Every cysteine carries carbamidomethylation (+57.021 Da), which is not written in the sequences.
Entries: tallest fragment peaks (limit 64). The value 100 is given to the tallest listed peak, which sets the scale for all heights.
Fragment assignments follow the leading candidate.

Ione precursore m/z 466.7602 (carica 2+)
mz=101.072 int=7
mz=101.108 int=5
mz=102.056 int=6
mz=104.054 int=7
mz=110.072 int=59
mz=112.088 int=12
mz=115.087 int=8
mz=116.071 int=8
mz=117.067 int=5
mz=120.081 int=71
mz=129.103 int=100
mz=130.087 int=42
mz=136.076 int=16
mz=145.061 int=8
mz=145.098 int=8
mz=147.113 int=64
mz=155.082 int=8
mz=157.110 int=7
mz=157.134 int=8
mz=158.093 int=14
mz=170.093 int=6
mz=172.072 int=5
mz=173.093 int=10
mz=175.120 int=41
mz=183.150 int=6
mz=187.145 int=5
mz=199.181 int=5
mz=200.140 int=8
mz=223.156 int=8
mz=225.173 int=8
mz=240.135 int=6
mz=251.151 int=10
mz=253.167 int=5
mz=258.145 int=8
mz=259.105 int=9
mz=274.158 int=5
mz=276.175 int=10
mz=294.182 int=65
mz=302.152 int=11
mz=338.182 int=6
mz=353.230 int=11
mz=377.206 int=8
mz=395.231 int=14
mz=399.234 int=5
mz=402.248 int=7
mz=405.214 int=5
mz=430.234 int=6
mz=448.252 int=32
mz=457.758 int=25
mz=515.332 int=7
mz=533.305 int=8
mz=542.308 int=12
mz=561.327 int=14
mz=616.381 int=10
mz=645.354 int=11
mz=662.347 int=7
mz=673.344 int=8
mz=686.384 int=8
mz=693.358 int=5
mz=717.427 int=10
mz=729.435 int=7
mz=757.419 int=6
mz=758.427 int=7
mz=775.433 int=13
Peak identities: 175.120 = y1; 457.758 = p-H2O 2+; 158.093 = y1-NH3; 112.088 = immonium R-NH3; 616.381 = y5; 717.427 = y6; 515.332 = y4; 101.072 = a1; 402.248 = y3; 157.110 = y1-H2O
Candidates, best first: {"QSTTLQVR": "90%"}
Elemental formula: C38H69N13O14; Mass error: -3.0 ppm; Explained intensity: 15%; Bond coverage: 5 of 7; Source protein: General negative regulator of transcription subunit 1 (NCU04766, Q7S687); Neutral mass: 931.506 Da; Order taken from the database: Q1-S2, Q6-V7

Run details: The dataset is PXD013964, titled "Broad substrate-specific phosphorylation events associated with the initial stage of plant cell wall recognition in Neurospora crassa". This sample is of Neurospora crassa origin. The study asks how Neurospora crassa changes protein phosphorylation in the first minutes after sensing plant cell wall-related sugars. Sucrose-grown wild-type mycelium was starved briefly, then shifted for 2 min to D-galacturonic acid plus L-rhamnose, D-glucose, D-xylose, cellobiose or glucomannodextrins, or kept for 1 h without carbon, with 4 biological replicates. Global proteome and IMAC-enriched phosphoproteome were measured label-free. Digestion enzyme: trypsin. Measurements were performed with Q Exactive as the instrument.